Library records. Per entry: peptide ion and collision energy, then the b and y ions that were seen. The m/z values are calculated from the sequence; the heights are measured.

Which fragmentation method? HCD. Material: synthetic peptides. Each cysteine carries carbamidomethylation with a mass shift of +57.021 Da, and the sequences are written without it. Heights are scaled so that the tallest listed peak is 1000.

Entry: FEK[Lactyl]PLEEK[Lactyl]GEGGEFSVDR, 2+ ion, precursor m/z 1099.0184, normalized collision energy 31
175.119 233 "y(1)", 277.118 98 "b(2)", 290.146 68 "y(2)", 389.214 81 "y(3)", 476.246 278 "y(4)", 477.234 1000 "b(3)",
574.287 52 "b(4)", 623.315 110 "y(5)", 666.322 5 "b(10)++", 687.371 114 "b(5)", 809.379 53 "y(7)", 812.378 29 "y(14)++",
816.414 30 "b(6)", 860.905 934 "y(15)++", 861.399 323 "b(14)++", 866.400 207 "y(8)", 945.456 25 "b(7)", 960.963 729 "y(16)++",
995.443 105 "y(9)", 1052.464 530 "y(10)", 1145.573 16 "b(8)", 1252.580 227 "y(11)", 1331.637 33 "b(10)", 1381.623 235 "y(12)",
1445.679 6 "b(12)", 1510.666 112 "y(13)", 1574.722 23 "b(13)", 1623.750 45 "y(14)", 1720.802 583 "y(15)", 1721.791 270 "b(14)",
1920.919 25 "y(16)"

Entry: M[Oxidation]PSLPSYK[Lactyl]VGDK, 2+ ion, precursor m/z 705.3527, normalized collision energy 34
147.113 95 "y(1)", 245.095 336 "b(2)", 262.140 35 "y(2)", 319.161 127 "y(3)", 332.127 106 "b(3)", 418.230 138 "y(4)",
445.212 50 "b(4)", 483.251 179 "y(8)++", 539.793 13 "y(9)++", 618.346 100 "y(5)", 631.835 15 "y(11)++", 781.409 77 "y(6)",
868.441 122 "y(7)", 965.494 1000 "y(8)", 992.476 10 "b(8)", 1078.578 141 "y(9)", 1165.610 139 "y(10)", 1262.663 86 "y(11)"

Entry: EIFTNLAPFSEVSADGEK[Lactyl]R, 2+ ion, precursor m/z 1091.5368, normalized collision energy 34
175.119 121 "y(1)", 243.134 98 "b(2)", 375.235 136 "y(2)", 390.202 49 "b(3)", 491.250 28 "b(4)", 561.299 416 "y(4)",
605.293 38 "b(5)", 676.326 66 "y(5)", 718.377 39 "b(6)", 747.363 31 "y(6)", 789.414 22 "b(7)", 834.395 131 "y(7)",
933.464 88 "y(8)", 1062.506 46 "y(9)", 1149.538 78 "y(10)", 1296.607 54 "y(11)", 1393.659 1000 "y(12)", 1464.697 269 "y(13)",
1577.781 82 "y(14)", 1691.823 33 "y(15)", 1792.871 23 "y(16)"

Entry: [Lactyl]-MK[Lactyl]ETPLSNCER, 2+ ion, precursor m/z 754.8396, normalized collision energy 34
175.119 1000 "y(1)", 204.069 120 "b(1)", 304.162 85 "y(2)", 404.185 840 "b(2)", 533.228 173 "b(3)", 665.267 48 "y(5)"

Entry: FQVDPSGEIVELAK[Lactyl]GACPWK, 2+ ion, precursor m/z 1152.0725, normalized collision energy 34
147.113 83 "y(1)", 276.134 1000 "b(2)", 333.192 98 "y(2)", 375.203 74 "b(3)", 430.245 340 "y(3)", 490.230 99 "b(4)",
718.334 71 "y(6)", 973.463 46 "b(9)"

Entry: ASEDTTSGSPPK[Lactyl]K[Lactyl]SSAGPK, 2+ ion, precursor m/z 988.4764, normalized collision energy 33
159.076 32 "b(2)", 244.166 31 "y(2)", 301.187 80 "y(3)", 372.224 34 "y(4)", 403.146 47 "b(4)", 459.256 87 "y(5)",
504.194 47 "b(5)", 522.290 35 "y(9)++", 546.288 173 "y(6)", 570.817 206 "y(10)++", 746.404 115 "y(7)", 946.520 79 "y(8)",
1043.573 187 "y(9)", 1140.626 1000 "y(10)", 1227.658 137 "y(11)", 1284.679 221 "y(12)", 1371.711 195 "y(13)", 1472.759 98 "y(14)",
1573.807 29 "y(15)"

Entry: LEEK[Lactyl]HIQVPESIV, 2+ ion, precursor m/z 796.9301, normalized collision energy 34
118.086 19 "y(1)", 231.170 85 "y(2)", 243.134 50 "b(2)", 318.202 24 "y(3)", 372.177 18 "b(3)", 475.751 113 "b(7)++",
511.287 27 "y(9)++", 525.285 43 "b(8)++", 544.298 200 "y(5)", 572.293 44 "b(4)", 573.811 16 "b(9)++", 638.333 12 "b(10)++",
643.366 16 "y(6)", 681.849 16 "b(11)++", 709.352 362 "b(5)", 822.436 379 "b(6)", 950.494 658 "b(7)", 1021.568 147 "y(9)",
1049.563 1000 "b(8)", 1275.658 52 "b(10)", 1362.690 48 "b(11)"

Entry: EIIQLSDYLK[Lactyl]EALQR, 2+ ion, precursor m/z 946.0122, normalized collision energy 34
175.119 165 "y(1)", 243.134 405 "b(2)", 303.178 100 "y(2)", 356.218 101 "b(3)", 416.262 105 "y(3)", 484.277 97 "b(4)",
487.299 195 "y(4)", 597.361 45 "b(5)", 616.341 252 "y(5)", 816.457 275 "y(6)", 929.541 211 "y(7)", 1092.605 333 "y(8)",
1207.632 291 "y(9)", 1275.683 31 "b(10)", 1294.664 1000 "y(10)", 1407.748 547 "y(11)", 1535.806 199 "y(12)", 1648.891 64 "y(13)"

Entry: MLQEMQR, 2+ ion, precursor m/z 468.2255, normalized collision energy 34
175.119 255 "y(1)", 245.132 85 "b(2)", 303.178 114 "y(2)", 373.190 23 "b(3)", 434.218 248 "y(3)", 502.233 9 "b(4)",
563.261 463 "y(4)", 691.319 1000 "y(5)", 804.403 376 "y(6)"